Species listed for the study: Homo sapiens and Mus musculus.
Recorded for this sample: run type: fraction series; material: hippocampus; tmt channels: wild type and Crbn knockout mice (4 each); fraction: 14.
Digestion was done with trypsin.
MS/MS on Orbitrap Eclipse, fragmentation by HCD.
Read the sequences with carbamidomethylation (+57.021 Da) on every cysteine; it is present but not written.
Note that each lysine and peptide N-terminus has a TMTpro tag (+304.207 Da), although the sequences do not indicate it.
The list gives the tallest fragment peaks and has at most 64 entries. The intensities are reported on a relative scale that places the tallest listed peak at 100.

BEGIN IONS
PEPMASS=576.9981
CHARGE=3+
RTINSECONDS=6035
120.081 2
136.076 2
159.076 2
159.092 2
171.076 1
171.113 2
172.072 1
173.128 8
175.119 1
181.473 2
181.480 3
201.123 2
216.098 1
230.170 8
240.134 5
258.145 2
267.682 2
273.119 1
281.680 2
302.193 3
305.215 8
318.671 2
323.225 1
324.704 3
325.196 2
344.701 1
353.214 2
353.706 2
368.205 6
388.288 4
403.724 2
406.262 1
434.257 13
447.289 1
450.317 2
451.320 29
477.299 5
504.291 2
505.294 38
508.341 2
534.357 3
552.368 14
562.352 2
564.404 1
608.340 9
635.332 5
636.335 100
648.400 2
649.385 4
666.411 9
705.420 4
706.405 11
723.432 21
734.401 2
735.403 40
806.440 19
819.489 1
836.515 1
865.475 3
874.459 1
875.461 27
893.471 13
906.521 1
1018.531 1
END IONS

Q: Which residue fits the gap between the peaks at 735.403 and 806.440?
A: Gap 71.037: alanine (A), residue mass 71.037.

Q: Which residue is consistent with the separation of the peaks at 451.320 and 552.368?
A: The gap comes to 101.048. The residue that fits is threonine (T), residue mass 101.048.

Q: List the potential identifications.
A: EAMVASLGNTK (confidence 99%)

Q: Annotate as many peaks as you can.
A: 159.076 is int(AS) | 171.113 is int(VA) | 172.072 is int(GN) | 173.128 is int(SL-28) | 201.123 is int(SL) | 216.098 is int(NT) | 240.134 is int(VAS-18) | 258.145 is int(VAS) | 267.682 is y2-18^2 | 273.119 is int(GNT) | 305.215 is whole tag | 324.704 is y3-18^2 | 325.196 is y3-17^2 | 353.214 is y4-18^2 | 353.706 is y4-17^2 | 406.262 is a1 | 434.257 is b1 | 451.320 is y1 | 477.299 is a2 | 505.294 is b2 | 534.357 is y2-18 | 552.368 is y2 | 608.340 is a3 | 636.335 is b3 | 648.400 is y3-18 | 649.385 is y3-17 | 666.411 is y3 | 705.420 is y4-18 | 706.405 is y4-17 | 723.432 is y4 | 735.403 is b4 | 806.440 is b5 | 819.489 is y5-17 | 836.515 is y5 | 865.475 is a6 | 875.461 is b6-18 | 893.471 is b6 | 906.521 is y6-17

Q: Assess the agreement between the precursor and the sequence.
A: Theoretical m/z = 576.9985, thus error = -0.7 ppm.

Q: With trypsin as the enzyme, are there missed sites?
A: None.

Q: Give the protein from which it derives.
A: Adenylate kinase isoenzyme 5 (Ak5, Q920P5, Mus musculus), residues 446 to 456.